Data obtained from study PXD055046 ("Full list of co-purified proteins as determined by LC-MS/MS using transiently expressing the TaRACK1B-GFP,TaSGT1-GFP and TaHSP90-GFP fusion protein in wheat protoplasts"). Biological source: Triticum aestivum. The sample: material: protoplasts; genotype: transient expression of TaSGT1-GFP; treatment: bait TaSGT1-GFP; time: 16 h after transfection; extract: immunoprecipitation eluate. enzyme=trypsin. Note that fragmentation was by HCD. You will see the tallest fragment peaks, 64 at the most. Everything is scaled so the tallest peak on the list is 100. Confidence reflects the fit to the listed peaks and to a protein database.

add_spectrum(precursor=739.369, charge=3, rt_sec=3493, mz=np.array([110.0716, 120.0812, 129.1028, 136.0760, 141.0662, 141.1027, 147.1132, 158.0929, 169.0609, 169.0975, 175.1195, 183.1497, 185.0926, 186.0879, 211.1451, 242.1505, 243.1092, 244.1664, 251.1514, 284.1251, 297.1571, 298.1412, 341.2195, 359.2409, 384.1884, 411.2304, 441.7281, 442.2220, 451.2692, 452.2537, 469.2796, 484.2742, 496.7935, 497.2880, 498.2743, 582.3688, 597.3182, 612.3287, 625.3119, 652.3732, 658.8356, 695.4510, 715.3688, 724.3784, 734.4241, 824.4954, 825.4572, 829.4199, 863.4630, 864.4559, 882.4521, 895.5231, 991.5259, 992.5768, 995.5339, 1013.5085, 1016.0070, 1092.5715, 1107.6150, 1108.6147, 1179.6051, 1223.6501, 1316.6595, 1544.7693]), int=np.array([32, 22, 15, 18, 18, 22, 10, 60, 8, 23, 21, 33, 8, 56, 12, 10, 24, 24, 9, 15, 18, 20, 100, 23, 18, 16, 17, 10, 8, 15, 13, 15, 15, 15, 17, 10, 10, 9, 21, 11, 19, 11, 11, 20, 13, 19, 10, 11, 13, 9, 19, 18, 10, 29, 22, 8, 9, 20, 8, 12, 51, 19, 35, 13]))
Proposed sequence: NAGANMIDIHSTQEFLDALR
Confidence: strong
Also possible: n/a
Modifications: none | Matched intensity: 36% | Order not shown by the fragments: N1-A2, A4-I7, F15-D17, A18-L19
Peak labels: 110.07 -> immonium H, 120.08 -> immonium F, 158.09 -> a2, 169.06 -> b2-NH3, 175.12 -> y1, 186.09 -> b2, 243.11 -> b3, 359.24 -> y3, 658.84 -> y11++, 715.37 -> y12++, 734.42 -> y6, 863.46 -> y7, 991.53 -> y8, 1016.01 -> y18++, 1092.57 -> y9, 1179.61 -> y10, 1316.66 -> y11, 1544.77 -> y13